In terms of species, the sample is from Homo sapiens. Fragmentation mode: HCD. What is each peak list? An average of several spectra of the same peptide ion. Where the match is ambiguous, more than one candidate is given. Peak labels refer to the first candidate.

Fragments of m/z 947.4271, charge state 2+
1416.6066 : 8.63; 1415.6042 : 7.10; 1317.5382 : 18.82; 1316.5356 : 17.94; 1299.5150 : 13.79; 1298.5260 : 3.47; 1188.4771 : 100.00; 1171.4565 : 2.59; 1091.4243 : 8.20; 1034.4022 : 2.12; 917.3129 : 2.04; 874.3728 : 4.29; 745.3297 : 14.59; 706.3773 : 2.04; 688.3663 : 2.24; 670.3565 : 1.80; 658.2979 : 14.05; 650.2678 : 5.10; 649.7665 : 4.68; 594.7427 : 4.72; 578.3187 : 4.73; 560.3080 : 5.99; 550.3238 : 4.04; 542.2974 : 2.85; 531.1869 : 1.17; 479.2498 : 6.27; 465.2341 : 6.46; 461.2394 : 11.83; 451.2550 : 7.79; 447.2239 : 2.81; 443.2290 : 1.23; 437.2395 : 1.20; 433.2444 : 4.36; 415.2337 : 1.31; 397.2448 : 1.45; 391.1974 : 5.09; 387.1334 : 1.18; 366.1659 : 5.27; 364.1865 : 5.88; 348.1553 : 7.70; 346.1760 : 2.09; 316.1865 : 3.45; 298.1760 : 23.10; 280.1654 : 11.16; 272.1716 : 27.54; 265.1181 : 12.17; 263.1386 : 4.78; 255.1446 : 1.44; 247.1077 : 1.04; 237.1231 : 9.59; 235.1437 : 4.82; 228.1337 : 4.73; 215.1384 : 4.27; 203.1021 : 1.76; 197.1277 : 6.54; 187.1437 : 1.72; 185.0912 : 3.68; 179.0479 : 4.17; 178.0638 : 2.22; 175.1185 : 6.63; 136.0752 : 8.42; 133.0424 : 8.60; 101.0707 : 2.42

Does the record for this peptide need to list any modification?
Yes, as follows: carbamidomethylation on C9 and carbamidomethylation on C13.

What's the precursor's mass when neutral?
Subtract 1.00728 from the m/z and multiply the result by 2: 1892.840 Da.

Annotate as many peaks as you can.
y(10) at 1188.4771 | y(2) at 272.1716 | b(3)-H2O at 298.1760 | y(11) iso1 at 1317.5382 | y(11) at 1316.5356 | y(6) at 745.3297 | y(5) at 658.2979 | y(11)-NH3 at 1299.5150 | int. TY at 265.1181 | b(4)-H2O at 461.2394 | int. TY-CO at 237.1231 | y(12) iso1 at 1416.6066 | imm. C(cam) at 133.0424 | imm. Y at 136.0752 | y(9) at 1091.4243 | a(4) at 451.2550 | int. TTY-H2O at 348.1553 | y(12) at 1415.6042 | y(1) at 175.1185 | b(2)-H2O at 197.1277 | int. TTYV at 465.2341 | b(4) at 479.2498 | b(5)-H2O at 560.3080 | int. TYV at 364.1865 | int. TTY at 366.1659 | y(11)-H2O++ iso1 at 650.2678 | int. YVQ at 391.1974 | int. YV-CO at 235.1437 | int. YV at 263.1386 | int. VQ at 228.1337 | b(5) at 578.3187 | y(10)++ at 594.7427 | y(11)-H2O++ at 649.7665 | y(7) at 874.3728 | b(2) at 215.1384 | a(5) at 550.3238 | int. SP at 185.0912 | y(11)-H2O at 1298.5260 | b(3) at 316.1865 | y(10)-NH3 at 1171.4565 | imm. Q at 101.0707 | b(6)-H2O at 688.3663 | y(8) at 1034.4022 | int. TYV-H2O at 346.1760 | b(6) at 706.3773 | int. TT at 203.1021 | a(2) at 187.1437 | y(2)-NH3 at 255.1446 | int. PC[Carbamidomethyl]E at 387.1334 | int. PGC[Carbamidomethyl]ES at 531.1869 | int. TY-H2O at 247.1077

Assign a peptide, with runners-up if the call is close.
LTTYVQPGC[Carbamidomethyl]ESPC[Carbamidomethyl]EPR
Match probability: 99%
Close rivals: none

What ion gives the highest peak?
The annotation at m/z 1188.4771 is y(10), which stands for the last 10 residues (PGCESPCEPR), charge 1+.

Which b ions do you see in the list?
b2, b3, b4, b5 and b6.